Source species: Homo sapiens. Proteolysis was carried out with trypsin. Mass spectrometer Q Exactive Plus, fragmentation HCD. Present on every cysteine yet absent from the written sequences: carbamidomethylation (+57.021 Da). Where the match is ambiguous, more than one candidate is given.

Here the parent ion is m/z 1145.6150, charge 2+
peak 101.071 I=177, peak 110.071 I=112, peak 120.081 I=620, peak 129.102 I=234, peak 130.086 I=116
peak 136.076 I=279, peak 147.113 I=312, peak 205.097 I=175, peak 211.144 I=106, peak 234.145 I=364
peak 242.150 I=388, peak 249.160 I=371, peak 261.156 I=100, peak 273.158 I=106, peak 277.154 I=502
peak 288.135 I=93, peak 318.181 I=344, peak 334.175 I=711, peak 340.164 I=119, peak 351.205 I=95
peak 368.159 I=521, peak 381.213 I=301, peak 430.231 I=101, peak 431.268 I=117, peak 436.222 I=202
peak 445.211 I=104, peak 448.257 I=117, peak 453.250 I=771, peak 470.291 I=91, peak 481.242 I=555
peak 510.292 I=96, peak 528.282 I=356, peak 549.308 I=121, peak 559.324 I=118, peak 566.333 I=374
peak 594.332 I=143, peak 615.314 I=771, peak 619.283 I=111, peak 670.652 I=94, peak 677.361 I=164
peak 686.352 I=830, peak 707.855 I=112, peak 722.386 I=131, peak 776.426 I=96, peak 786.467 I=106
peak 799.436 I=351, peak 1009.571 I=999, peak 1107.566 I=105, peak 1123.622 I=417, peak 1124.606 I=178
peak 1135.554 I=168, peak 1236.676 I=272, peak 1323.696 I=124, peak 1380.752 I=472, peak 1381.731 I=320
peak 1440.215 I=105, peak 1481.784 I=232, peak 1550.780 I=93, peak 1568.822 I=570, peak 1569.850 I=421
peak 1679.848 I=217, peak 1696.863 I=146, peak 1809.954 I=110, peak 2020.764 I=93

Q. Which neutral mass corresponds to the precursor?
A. The expression (m/z − 1.00728) × 2 evaluates to 2289.215 Da.

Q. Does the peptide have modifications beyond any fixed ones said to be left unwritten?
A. Negative.

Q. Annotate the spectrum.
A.
- y1 +K, 147.113
- y2 +S, 234.145
- y3 +F, 381.213
- y4 +F, 528.282
- y5 +S, 615.314
- y6 +A, 686.352
- y7 +L, 799.436
- y9 +PL, 1009.571
- y10 +N, 1123.622
- y13 +GSL, 1380.752
- y14 +T, 1481.784
- y15 +S, 1568.822
- y17 +LQ, 1809.954
- b2 +LY, 277.154
- b3 +G, 334.175
- b4 +F, 481.242
- b5 +L, 594.332
- b6 +Q, 722.386
- y1-H2O, 129.102
- y1-NH3, 130.086
- y16-NH3, 1679.848
- a2, 249.160
- a4, 453.250
- a5, 566.333
- int GF, 205.097
- int PL, 211.144
- int LQ, 242.150
- int GFL, 318.181
- int YGF, 368.159
- int LQST, 430.231
- imm. Q, 101.071
- imm. F, 120.081
- imm. Y, 136.076

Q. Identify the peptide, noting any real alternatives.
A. LYGFLQSTGSLNPLLASFFSK
Confidence in the match: 99%

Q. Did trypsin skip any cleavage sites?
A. It has none.

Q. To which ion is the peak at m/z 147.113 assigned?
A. The annotation at m/z 147.113 is y1, which stands for the last residue (K), charge 1+.

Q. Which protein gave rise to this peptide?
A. Serine/threonine-protein phosphatase 6 regulatory subunit 1 (PPP6R1, Q9UPN7), residues 106 to 126.